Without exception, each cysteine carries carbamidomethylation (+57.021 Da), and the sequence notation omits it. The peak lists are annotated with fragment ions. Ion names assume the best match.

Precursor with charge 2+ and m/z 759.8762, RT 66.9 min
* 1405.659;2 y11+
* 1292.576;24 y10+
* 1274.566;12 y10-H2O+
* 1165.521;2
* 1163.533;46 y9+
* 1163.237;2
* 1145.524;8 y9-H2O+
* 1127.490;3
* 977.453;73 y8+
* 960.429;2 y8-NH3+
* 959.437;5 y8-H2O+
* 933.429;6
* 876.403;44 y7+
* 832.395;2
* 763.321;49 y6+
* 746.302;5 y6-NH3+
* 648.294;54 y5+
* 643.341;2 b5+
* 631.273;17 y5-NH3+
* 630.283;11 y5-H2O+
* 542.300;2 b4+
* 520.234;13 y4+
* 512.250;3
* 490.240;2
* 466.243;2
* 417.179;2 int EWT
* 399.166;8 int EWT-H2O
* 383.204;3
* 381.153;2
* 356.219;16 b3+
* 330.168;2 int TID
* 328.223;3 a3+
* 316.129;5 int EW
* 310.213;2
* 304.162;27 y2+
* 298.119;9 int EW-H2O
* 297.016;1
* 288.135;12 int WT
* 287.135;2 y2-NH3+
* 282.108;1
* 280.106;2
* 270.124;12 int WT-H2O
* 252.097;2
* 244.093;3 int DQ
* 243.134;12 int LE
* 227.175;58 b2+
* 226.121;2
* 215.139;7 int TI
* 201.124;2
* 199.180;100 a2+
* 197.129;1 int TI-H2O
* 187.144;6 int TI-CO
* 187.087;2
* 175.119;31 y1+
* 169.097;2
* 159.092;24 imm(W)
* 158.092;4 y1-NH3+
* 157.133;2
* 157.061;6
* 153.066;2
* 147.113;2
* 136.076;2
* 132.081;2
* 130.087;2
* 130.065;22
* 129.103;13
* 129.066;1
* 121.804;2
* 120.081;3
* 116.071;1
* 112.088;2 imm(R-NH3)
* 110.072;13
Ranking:
#1 LLEWTIDQSEER (almost certain, 99%)
Modifications: none
Formula: C66H103N17O24
Theoretical neutral mass: 1517.7362 Da
Explained intensity: 86%
Bonds covered: 10 of 11
Measured neutral mass: 1517.738 Da
Order taken from the database: S9-E10

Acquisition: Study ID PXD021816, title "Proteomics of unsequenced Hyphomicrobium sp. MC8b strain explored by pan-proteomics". This one is from Hyphomicrobium sp. MC8b. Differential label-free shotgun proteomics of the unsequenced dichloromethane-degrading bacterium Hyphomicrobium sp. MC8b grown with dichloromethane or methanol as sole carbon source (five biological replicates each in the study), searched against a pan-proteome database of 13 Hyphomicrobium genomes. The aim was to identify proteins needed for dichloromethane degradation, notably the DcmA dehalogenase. Sample conditions: strain: MC8b; material: cells; medium: mineral minimal medium; time: exponential phase; genome: PRJEB40967. Enzyme used for proteolysis: trypsin. What were the spectra measured on? Q Exactive HF.